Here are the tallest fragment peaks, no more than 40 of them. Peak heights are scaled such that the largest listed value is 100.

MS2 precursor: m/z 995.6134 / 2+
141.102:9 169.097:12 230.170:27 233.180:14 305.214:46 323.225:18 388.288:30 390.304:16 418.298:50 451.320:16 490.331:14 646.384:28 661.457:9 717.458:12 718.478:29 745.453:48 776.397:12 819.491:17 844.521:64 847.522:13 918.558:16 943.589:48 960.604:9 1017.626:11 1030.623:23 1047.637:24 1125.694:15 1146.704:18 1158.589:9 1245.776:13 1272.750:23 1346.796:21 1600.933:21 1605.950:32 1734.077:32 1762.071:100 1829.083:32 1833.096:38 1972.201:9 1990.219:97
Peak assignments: 661.46 (y3+), 718.48 (y4+), 847.52 (y5+), 960.60 (y6+), 1047.64 (y7+), 1146.70 (y8+), 1245.78 (y9+), 418.30 (b1+), 646.38 (b4+), 745.45 (b5+), 844.52 (b6+), 943.59 (b7+), 1030.62 (b8+), 1272.75 (b10+), 1762.07 (b12+), 1125.69 (b9-H2O+), 390.30 (a1+), 717.46 (a5+), 1734.08 (a12+), 1990.22 (precursor+), 490.33 (internal-GK[TMTpro]), 305.21 (cleaved tag)
First choice: [TMTpro]-LGGNVVVSLEGK[TMTpro]PL
Posterior probability: 0.99
Next best: none
Precursor mass error: +0.1 ppm | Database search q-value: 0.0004 | Source protein: Cofilin-2 (CFL2, A0A9F2WB31) | Taxon: Python bivittatus | Precursor neutral mass: 1989.212 Da

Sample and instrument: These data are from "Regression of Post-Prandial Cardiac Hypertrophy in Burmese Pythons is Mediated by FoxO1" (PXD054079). The sample comes from Python bivittatus. Conditions of this sample: material: heart ventricle tissue; mixed: pooled feeding timepoints (TMT multiplex). Proteolysis was carried out with trypsin. The mass spectrometer used for acquisition was Q Exactive HF-X. Fragment m/z values are singly charged equivalents where a charge could be assigned, and as recorded otherwise.